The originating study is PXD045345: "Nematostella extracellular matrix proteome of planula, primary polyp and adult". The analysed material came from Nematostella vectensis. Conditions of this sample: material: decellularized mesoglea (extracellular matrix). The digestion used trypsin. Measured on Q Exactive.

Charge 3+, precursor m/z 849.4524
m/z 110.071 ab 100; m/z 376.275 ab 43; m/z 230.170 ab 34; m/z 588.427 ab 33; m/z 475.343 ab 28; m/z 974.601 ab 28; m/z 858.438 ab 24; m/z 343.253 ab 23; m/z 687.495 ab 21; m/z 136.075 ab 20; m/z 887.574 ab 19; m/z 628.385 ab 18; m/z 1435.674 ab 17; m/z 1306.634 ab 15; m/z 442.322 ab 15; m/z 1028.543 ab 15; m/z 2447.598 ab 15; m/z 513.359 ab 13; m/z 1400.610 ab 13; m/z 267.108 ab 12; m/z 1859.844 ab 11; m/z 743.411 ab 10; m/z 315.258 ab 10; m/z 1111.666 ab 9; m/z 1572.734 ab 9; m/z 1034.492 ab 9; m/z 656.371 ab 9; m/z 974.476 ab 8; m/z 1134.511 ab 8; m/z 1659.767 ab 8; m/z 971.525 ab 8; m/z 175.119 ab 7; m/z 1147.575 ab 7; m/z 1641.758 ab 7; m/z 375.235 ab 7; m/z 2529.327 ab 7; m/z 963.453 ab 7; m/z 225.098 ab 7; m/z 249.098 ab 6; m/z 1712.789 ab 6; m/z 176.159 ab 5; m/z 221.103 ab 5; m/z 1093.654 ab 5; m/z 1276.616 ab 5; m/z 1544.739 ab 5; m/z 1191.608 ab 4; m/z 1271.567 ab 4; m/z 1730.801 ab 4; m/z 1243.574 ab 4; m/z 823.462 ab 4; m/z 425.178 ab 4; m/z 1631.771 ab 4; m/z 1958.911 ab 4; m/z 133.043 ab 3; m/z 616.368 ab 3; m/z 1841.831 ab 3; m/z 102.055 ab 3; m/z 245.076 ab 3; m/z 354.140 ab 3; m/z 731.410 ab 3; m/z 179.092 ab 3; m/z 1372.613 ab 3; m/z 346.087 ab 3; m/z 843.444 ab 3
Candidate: [+229.1629]-IVAN[+0.9840]DDLGYDEHSAEVLVK[+229.1629], probability 0.99
Modified residues: a TMT 6/10/11-plex tag on the N-terminus, deamidation on N4 and a TMT 6/10/11-plex tag on K19; Precursor mass error: +1.4 ppm; Explained intensity: 82%; Cleavages seen: 18 of 18; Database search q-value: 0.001; Protein's organism: Nematostella vectensis
Fragment annotation:
m/z 110.071 ab 100 ann imm H; m/z 376.275 ab 43 ann y1; m/z 230.170 ab 34 ann tag ion; m/z 588.427 ab 33 ann y3; m/z 475.343 ab 28 ann y2; m/z 974.601 ab 28 ann y7; m/z 858.438 ab 24 ann b6; m/z 343.253 ab 23 ann b1; m/z 687.495 ab 21 ann y4; m/z 136.075 ab 20 ann imm Y; m/z 887.574 ab 19 ann y6; m/z 628.385 ab 18 ann b4; m/z 1435.674 ab 17 ann b11; m/z 1306.634 ab 15 ann b10; m/z 442.322 ab 15 ann b2; m/z 1028.543 ab 15 ann b8; m/z 2447.598 ab 15 ann none; m/z 513.359 ab 13 ann b3; m/z 1400.610 ab 13 ann none; m/z 267.108 ab 12 ann EH internal; m/z 1859.844 ab 11 ann b15; m/z 743.411 ab 10 ann b5; m/z 315.258 ab 10 ann a1; m/z 1111.666 ab 9 ann y8; m/z 1572.734 ab 9 ann b12; m/z 1034.492 ab 9 ann none; m/z 656.371 ab 9 ann none; m/z 974.476 ab 8 ann none; m/z 1134.511 ab 8 ann none; m/z 1659.767 ab 8 ann b13; m/z 971.525 ab 8 ann b7; m/z 175.119 ab 7 ann none; m/z 1147.575 ab 7 ann none; m/z 1641.758 ab 7 ann b13-H2O; m/z 375.235 ab 7 ann none; m/z 2529.327 ab 7 ann none; m/z 963.453 ab 7 ann none; m/z 225.098 ab 7 ann HS internal; m/z 249.098 ab 6 ann EH-H2O internal; m/z 1712.789 ab 6 ann b14-H2O; m/z 176.159 ab 5 ann none; m/z 221.103 ab 5 ann none; m/z 1093.654 ab 5 ann y8-H2O; m/z 1276.616 ab 5 ann none; m/z 1544.739 ab 5 ann a12; m/z 1191.608 ab 4 ann b9; m/z 1271.567 ab 4 ann none; m/z 1730.801 ab 4 ann b14; m/z 1243.574 ab 4 ann none; m/z 823.462 ab 4 ann none; m/z 425.178 ab 4 ann EHSA internal; m/z 1631.771 ab 4 ann a13; m/z 1958.911 ab 4 ann b16; m/z 133.043 ab 3 ann none; m/z 616.368 ab 3 ann none; m/z 1841.831 ab 3 ann b15-H2O; m/z 102.055 ab 3 ann imm E; m/z 245.076 ab 3 ann DE internal; m/z 354.140 ab 3 ann EHS internal; m/z 731.410 ab 3 ann none; m/z 179.092 ab 3 ann none; m/z 1372.613 ab 3 ann none; m/z 346.087 ab 3 ann N[+0.9840]DD internal; m/z 843.444 ab 3 ann prec-H2O^3+